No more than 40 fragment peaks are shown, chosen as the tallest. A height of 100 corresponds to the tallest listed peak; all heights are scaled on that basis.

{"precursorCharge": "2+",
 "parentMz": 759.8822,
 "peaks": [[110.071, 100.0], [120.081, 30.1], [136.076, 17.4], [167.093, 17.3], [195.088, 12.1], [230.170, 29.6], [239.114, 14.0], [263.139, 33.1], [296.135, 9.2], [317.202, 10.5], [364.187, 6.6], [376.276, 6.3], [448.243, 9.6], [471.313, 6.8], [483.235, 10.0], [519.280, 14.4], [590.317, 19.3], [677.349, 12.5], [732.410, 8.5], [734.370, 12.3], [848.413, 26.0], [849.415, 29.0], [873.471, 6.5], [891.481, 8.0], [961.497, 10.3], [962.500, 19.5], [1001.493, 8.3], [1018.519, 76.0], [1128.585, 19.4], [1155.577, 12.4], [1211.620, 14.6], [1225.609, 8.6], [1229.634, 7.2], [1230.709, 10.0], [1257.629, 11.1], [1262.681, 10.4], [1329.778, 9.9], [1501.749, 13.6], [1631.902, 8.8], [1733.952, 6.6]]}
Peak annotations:
ion	m/z
y2	263.139
y3	364.187
b1	317.202
b2	448.243
b3	519.280
b4	590.317
b5	677.349
b6	734.370
b7	848.413
b8	961.497
b9	1018.519
b10	1155.577
y4-18	483.235
b9-17	1001.493
int GH-28	167.093
int GH	195.088
int HT	239.114
int GHT	296.135
immonium H	110.071
immonium F	120.081
cleaved tag	230.170
Assignment: (tmt)-SMAASGNLGHTPF
Est. probability: 0.99
Not ruled out: nothing close
Intensity explained: 68%
Cleavages seen: 11 of 12
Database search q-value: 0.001
Protein: Cytochrome b-c1 complex subunit 2, mitochondrial (UQCRC2, P22695)
Organism: Homo sapiens
Precursor neutral mass: 1517.750 Da
Termini: one end was not made by the enzyme

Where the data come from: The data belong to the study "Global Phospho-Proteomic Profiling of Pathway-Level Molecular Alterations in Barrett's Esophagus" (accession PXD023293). Origin (species): Homo sapiens. Sample conditions: material: esophageal biopsy; multiplexed: Barrett's esophagus, paired adjacent normal and non-Barrett's control biopsies. The peptides come from proteins digested with trypsin. Run on Q Exactive HF-X. Charge deconvolution was applied to those fragments whose charge was readable.